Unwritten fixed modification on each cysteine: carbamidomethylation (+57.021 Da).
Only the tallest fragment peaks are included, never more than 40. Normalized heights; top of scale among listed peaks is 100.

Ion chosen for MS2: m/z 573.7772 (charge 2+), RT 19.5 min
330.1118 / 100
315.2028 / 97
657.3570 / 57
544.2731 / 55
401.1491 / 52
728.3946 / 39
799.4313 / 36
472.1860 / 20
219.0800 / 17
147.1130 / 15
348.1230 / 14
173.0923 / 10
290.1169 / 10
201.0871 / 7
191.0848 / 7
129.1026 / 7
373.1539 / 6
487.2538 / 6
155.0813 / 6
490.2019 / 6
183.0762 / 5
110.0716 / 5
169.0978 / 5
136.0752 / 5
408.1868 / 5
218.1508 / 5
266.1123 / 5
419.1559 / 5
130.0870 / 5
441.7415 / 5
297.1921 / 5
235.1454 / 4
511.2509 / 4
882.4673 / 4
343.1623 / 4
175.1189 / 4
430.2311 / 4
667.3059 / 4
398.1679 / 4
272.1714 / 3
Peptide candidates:
- EAM(ox)AALGGDPAK (99%)
PTMs: oxidation on M3
Monoisotopic mass: 1145.5387 Da
Precursor error: +1.0 ppm
Bond coverage: 10 of 11
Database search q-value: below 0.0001
Source protein: Aconitate hydratase A (acnA, Q0RP21)
Organism: Frankia alni
Order not fixed by the main ion series: E1-A2
Ions assigned:
129.10 → y1-H2O
130.09 → y1-NH3
147.11 → y1
169.10 → internal PA
173.09 → a2
183.08 → b2-H2O
191.08 → internal AM(ox)-CO
201.09 → b2
218.15 → y2
219.08 → internal AM(ox)
290.12 → internal AM(ox)A
297.19 → y3-H2O
315.20 → y3
330.11 → b3-H2O
343.16 → internal LGGD
348.12 → b3
401.15 → b4-H2O
419.16 → b4
430.23 → y4
472.19 → b5-H2O
487.25 → y5
490.20 → b5
544.27 → y6
657.36 → y7
728.39 → y8
799.43 → y9
882.47 → y10-CH4SO

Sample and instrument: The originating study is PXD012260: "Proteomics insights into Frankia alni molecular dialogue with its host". Organism(s): Frankia alni ACN14a. Experimental condition: strain: ACN14a. Protease: trypsin. Source instrument: Q Exactive.